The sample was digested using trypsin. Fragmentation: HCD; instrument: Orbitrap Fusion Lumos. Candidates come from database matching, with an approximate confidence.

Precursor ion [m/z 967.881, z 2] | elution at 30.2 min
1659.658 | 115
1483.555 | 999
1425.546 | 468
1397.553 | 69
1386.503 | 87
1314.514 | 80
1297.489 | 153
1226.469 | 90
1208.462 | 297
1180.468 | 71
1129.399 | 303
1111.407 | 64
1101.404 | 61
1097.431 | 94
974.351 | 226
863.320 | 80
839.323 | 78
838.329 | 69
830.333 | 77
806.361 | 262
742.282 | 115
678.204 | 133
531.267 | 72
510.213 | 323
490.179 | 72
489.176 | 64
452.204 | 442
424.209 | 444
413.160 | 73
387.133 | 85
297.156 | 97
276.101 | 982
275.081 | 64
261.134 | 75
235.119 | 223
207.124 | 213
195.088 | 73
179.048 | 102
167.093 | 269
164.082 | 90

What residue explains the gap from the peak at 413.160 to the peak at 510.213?
Gap of 97.053 observed, consistent with residue mass 97.053 for proline (P).

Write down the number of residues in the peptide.
16 residues long.

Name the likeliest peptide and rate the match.
AWGHPC(+57.02)EMC(+57.02)PAQPHPC(+57.02), probability 99%

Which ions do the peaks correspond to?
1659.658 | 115 [b_14]
1483.555 | 999 [y_12]
1425.546 | 468 [b_12]
1397.553 | 69 [a_12]
1386.503 | 87 [y_11]
1314.514 | 80 [unknown]
1297.489 | 153 [b_11]
1226.469 | 90 [unknown]
1208.462 | 297 [unknown]
1180.468 | 71 [unknown]
1129.399 | 303 [b_9]
1111.407 | 64 [unknown]
1101.404 | 61 [a_9]
1097.431 | 94 [y_9]
974.351 | 226 [unknown]
863.320 | 80 [unknown]
839.323 | 78 [y_14^2+]
838.329 | 69 [b_7]
830.333 | 77 [b_14^2+]
806.361 | 262 [y_7]
742.282 | 115 [y_12^2+]
678.204 | 133 [internal-PC(+57.02)EMC(+57.02)]
531.267 | 72 [internal-PAQPH]
510.213 | 323 [y_4]
490.179 | 72 [unknown]
489.176 | 64 [unknown]
452.204 | 442 [b_4]
424.209 | 444 [a_4]
413.160 | 73 [y_3]
387.133 | 85 [internal-PC(+57.02)E]
297.156 | 97 [internal-PAQ]
276.101 | 982 [y_2]
275.081 | 64 [unknown]
261.134 | 75 [unknown]
235.119 | 223 [internal-HP]
207.124 | 213 [internal-HP-CO]
195.088 | 73 [internal-GH]
179.048 | 102 [y_1]
167.093 | 269 [internal-GH-CO]
164.082 | 90 [unknown]

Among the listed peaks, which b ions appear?
b4, b7, b9, b11, b12 and b14.